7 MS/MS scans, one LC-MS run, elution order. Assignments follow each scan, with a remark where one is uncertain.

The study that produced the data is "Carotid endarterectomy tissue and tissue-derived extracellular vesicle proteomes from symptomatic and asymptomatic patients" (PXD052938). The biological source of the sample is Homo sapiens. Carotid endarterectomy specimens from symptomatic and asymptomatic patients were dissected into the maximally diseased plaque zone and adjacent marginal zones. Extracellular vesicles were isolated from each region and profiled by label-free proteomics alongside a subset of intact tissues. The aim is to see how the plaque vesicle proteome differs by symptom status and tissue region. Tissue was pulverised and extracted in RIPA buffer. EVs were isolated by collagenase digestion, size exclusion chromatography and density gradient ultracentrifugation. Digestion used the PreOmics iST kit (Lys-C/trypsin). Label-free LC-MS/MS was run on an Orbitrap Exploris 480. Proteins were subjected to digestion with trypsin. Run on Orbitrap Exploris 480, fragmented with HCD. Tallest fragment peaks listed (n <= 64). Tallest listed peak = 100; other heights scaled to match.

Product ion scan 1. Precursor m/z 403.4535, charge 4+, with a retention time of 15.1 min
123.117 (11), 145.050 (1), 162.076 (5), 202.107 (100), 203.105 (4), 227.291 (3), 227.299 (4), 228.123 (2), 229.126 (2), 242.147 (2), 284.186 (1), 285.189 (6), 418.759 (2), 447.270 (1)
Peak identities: y7++ = 418.759; y8++ = 447.270
Candidates:
- QE(-18.01)YDEAGPSIVHRK | 15%
- QEYDE(-18.01)AGPSIVHRK | 10%
- QEYD(-18.01)EAGPSIVHRK | 10%
Measured neutral mass: 1609.785 Da

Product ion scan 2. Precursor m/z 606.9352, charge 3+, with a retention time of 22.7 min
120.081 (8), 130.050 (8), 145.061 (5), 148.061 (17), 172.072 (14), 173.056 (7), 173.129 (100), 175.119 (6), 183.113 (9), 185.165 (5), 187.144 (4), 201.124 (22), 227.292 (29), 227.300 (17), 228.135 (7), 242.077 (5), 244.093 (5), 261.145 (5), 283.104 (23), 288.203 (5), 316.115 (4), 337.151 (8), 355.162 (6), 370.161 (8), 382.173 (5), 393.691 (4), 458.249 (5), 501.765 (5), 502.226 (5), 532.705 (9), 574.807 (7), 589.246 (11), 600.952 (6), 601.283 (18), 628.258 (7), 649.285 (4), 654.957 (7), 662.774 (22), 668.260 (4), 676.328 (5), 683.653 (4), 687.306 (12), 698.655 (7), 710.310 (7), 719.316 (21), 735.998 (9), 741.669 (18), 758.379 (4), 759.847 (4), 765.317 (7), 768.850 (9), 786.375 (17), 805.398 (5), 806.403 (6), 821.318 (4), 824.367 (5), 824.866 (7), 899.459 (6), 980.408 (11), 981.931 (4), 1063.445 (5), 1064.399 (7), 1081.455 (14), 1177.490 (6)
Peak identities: no ion series assigned
Candidates: not identified
Measured neutral mass: 1817.784 Da

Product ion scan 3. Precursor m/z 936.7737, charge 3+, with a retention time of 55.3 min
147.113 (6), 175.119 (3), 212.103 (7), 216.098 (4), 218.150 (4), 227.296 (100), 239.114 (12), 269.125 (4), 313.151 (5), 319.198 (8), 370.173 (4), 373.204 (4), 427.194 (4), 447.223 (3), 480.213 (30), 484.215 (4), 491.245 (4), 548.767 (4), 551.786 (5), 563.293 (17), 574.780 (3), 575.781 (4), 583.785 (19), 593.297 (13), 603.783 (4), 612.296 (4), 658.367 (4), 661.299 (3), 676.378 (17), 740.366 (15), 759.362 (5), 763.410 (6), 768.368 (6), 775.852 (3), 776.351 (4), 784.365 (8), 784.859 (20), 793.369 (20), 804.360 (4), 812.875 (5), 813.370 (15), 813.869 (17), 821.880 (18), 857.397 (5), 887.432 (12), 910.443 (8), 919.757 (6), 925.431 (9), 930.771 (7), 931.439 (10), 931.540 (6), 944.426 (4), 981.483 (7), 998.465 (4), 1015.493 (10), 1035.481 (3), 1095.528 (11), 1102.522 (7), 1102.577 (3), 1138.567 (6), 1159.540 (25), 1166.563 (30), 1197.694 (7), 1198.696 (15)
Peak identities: no ion series assigned
Candidates: no confident match
Measured neutral mass: 2807.299 Da

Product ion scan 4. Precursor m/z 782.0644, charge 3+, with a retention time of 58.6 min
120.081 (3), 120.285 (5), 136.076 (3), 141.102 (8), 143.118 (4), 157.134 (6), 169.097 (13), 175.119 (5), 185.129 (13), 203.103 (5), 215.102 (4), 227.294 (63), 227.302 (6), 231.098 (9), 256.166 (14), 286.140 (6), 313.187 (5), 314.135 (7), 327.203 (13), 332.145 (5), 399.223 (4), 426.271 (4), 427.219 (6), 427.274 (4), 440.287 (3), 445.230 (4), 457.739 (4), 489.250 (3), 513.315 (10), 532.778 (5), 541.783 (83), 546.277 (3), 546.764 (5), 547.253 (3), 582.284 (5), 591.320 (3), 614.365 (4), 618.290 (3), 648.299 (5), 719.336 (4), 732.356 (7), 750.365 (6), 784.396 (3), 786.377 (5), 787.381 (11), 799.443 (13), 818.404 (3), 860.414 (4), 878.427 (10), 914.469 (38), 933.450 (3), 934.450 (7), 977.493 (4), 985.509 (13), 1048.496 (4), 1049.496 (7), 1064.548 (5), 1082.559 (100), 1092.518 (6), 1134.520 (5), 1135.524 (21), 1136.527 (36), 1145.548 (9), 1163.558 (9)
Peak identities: y1 = 175.119; y4 = 513.315; y5 = 614.365; y7 = 799.443; y8 = 914.469; y8++ = 457.739; y9 = 985.509; y10 = 1082.559; y10++ = 541.783; y11++ = 591.320; b2 = 231.098; b3 = 332.145; b4 = 445.230; b5 = 546.277; b7 = 750.365; b8 = 878.427; b9 = 977.493; b10 = 1092.518; b11 = 1163.558; y10-H2O = 1064.548; y10-H2O++ = 532.778; b3-H2O = 314.135; b4-H2O = 427.219; b7-H2O = 732.356; b8-H2O = 860.414; b11-H2O = 1145.548; a2 = 203.103; internal PA-CO = 141.102; internal PA = 169.097; internal VD = 215.102; internal VDA = 286.140; immonium F = 120.081
Candidates:
- TETITGFQVDAVPAN(+0.98)GQTPIQR | 99%
Modifications: deamidation on N15 | Formula: C101H162N28O36 | Calculated monoisotopic mass: 2343.1707 Da | Error: +0.3 ppm | Taxon: Homo sapiens | Measured neutral mass: 2343.171 Da

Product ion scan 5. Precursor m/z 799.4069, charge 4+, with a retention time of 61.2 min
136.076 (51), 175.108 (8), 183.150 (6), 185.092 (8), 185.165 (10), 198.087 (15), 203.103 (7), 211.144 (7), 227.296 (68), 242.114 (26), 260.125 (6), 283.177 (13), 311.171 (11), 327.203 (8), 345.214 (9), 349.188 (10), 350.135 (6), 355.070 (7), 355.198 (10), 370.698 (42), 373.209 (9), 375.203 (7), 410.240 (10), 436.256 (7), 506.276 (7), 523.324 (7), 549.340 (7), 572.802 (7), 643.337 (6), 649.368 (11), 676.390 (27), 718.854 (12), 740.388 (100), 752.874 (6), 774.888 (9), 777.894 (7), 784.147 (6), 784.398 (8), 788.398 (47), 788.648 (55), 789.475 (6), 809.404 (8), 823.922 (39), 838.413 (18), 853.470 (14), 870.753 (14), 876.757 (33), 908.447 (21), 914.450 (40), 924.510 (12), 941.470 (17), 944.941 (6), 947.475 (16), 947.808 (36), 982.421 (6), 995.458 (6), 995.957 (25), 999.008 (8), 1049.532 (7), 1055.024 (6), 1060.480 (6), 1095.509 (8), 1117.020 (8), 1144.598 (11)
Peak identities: no ion series assigned
Candidates: no confident match
Measured neutral mass: 3193.598 Da

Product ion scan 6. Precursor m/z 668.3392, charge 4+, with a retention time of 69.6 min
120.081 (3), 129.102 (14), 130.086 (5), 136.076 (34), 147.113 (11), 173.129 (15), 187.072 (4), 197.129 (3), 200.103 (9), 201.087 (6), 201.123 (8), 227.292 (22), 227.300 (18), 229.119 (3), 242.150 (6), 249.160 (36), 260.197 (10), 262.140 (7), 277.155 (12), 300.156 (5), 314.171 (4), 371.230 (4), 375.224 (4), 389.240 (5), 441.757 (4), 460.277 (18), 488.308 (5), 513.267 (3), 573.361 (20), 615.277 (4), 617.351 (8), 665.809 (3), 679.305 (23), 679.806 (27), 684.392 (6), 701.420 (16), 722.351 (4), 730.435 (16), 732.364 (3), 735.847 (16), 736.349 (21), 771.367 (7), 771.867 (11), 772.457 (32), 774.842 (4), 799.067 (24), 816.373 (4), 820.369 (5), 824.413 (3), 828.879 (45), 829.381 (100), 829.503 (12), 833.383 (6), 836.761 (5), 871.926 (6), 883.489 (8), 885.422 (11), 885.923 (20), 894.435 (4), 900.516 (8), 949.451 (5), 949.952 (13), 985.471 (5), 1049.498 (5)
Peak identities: y1 = 147.113; y2 = 260.197; y3 = 389.240; y4 = 460.277; y5 = 573.361; y6 = 701.420; y7 = 772.457; y8 = 900.516; b3 = 371.230; b8 = 816.373; b11++ = 615.277; b12++ = 679.305; b13++ = 735.847; b14++ = 771.367; b15++ = 828.879; b16++ = 885.422; b17++ = 949.451; y1-H2O = 129.102; y1-NH3 = 130.086; y6-NH3 = 684.392; y8-NH3 = 883.489; y8-H2O++ = 441.757; b15-NH3++ = 820.369; internal LEG = 300.156; internal IAE = 314.171; immonium F = 120.081; b12++ iso1 = 679.806; b13++ iso1 = 736.349; b14++ iso1 = 771.867; b15++ iso1 = 829.381; b16++ iso1 = 885.923; b17++ iso1 = 949.952
Candidates:
- KLEGDASDFHEQIADLQAQIAELK as its M+1 isotope | 85%
Modifications: none | Formula: C116H185N31O41 | Calculated monoisotopic mass: 2668.3344 Da | Taxon: Homo sapiens | Measured neutral mass: 2669.328 Da (M+1 peak)

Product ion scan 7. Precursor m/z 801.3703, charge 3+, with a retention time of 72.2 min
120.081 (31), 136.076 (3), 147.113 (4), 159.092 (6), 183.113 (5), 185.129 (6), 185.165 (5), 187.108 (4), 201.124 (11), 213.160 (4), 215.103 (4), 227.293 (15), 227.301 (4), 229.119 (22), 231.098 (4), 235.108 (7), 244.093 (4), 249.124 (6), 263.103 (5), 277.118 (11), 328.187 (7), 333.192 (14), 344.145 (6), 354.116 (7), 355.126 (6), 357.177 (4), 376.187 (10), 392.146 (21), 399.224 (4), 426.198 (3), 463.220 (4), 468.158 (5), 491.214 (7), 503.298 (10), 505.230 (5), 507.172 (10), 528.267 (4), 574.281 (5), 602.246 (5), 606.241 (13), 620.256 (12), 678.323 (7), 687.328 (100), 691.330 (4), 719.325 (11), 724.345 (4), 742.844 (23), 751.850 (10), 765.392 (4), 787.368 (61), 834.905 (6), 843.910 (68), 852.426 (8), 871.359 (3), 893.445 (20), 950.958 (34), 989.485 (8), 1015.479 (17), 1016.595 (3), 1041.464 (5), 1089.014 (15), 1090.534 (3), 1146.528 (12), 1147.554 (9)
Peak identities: y2 = 354.116; y3 = 468.158; y17++ = 1015.479; b3-H2O = 355.126; b13-H2O++ = 724.345; a2 = 231.098
Candidates:
- EENVGLHQTLDQTLNELNC(+119.00)I | 40%
Measured neutral mass: 2401.089 Da